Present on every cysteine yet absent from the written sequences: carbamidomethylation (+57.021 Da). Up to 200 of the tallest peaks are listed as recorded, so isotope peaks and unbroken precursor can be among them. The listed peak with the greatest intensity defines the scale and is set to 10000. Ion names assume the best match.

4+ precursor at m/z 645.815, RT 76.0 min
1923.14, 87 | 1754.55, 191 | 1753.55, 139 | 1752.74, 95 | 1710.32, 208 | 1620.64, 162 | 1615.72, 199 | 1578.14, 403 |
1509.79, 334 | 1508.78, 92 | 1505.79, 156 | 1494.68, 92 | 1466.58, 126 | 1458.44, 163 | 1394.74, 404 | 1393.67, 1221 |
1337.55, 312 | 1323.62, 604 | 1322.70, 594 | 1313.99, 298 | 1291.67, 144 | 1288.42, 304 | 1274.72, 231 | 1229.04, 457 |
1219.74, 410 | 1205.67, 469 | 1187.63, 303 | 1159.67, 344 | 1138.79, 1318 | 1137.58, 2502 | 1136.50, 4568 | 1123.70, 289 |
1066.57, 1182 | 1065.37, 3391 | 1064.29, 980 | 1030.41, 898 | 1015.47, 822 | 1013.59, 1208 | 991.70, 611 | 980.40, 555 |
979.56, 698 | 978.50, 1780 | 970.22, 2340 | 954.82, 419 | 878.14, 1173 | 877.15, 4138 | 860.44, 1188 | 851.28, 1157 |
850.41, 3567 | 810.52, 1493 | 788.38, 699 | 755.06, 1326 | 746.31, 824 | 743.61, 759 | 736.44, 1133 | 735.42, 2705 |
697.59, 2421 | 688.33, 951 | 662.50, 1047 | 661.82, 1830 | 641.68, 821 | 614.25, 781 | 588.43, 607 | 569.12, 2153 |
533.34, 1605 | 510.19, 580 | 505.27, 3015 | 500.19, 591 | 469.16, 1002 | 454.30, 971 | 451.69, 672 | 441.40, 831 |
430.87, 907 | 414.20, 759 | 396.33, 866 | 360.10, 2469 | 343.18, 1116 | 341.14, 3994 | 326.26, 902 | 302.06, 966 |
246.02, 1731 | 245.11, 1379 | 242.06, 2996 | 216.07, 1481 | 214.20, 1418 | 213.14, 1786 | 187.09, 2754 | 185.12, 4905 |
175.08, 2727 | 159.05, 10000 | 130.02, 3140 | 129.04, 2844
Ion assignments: 175.08 = y3 2+; 1065.37 = y9; 533.34 = y9 2+; 1136.50 = y10; 569.12 = y10 2+; 1322.70 = y11; 661.82 = y11 2+; 1393.67 = y12; 697.59 = y12 2+; 1508.78 = y13; 755.06 = y13 2+; 1752.74 = y15; 877.15 = y15 2+; 970.22 = y16 2+; 1013.59 = y17 2+; 1064.29 = y18 2+; 213.14 = b2; 341.14 = b3; 454.30 = b4; 1187.63 = b10; 129.04 = y1-H2O; 130.02 = y1-NH3; 688.33 = y12-H2O 2+; 185.12 = a2; 614.25 = a6; 746.31 = y13-NH3 2+ or y13-H2O 2+; 810.52 = y14-H2O 2+ or b7-H2O; 159.05 = W immonium; 1137.58 = y10 iso1; 1323.62 = y11 iso1; 1394.74 = y12 iso1
ID: VLQLTSWDEDAWAN[Deamidated]KKDTEAMK
Confidence: fairly high, 90%
Calculated mass: 2579.2214 Da
Explained intensity: 55%
Backbone bonds with an ion: 12 of 21
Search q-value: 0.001
Taxon: Danio rerio
Measured neutral mass: 2579.231 Da
Residues whose order the peaks leave open: V1-L2, D8-E9, N14-E19, A20-K22

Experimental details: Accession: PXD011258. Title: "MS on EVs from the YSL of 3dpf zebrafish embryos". Organism: Danio rerio. The digesting enzyme was trypsin. Spectra from LTQ Orbitrap, fragmentation method HCD. MS2 resolution: low (0.5 m/z tolerance).